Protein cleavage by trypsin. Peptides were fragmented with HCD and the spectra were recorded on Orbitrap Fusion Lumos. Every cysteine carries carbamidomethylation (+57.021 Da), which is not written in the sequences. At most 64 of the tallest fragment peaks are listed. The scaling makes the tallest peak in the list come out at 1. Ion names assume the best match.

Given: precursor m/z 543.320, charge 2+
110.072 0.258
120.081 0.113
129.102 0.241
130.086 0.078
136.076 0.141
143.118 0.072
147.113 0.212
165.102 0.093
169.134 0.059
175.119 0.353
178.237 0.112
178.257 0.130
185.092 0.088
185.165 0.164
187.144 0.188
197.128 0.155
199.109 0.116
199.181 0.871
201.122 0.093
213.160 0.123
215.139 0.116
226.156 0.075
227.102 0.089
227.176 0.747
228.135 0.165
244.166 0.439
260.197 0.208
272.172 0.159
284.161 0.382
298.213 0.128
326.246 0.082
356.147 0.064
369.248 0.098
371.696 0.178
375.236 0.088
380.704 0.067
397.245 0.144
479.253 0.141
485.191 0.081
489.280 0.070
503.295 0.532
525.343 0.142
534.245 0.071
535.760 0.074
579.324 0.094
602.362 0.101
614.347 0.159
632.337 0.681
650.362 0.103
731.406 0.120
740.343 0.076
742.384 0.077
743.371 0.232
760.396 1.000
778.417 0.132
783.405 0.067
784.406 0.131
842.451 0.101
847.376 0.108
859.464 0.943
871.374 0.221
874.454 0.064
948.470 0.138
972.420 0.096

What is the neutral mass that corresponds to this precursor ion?
Mass (neutral) 1084.625 Da, computed as (m/z − 1.00728) × 2.

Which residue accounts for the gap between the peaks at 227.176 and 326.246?
They sit 99.070 apart, and that matches valine (V) (residue mass 99.068).

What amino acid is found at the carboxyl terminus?
R = arginine.

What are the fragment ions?
760.396 = y7 | 859.464 = y8 | 199.181 = a2 | 227.176 = b2 | 632.337 = y6 | 503.295 = y5 | 175.119 = y1 | 743.371 = y7-NH3 | 371.696 = y7-H2O++ | 228.135 = VQ internal | 185.165 = LV-CO internal | 213.160 = LV internal | 201.122 = TV internal | 375.236 = y3 | 326.246 = b3 | 742.384 = y7-H2O | 380.704 = y7++

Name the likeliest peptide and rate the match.
LLVQEGATVR
Conf.: 99%

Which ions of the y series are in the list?
y1, y3, y5, y6, y7 and y8.

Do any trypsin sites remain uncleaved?
None were missed.

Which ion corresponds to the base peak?
The peak at m/z 760.396 is y7: the last 7 residues (QEGATVR), charge 1+.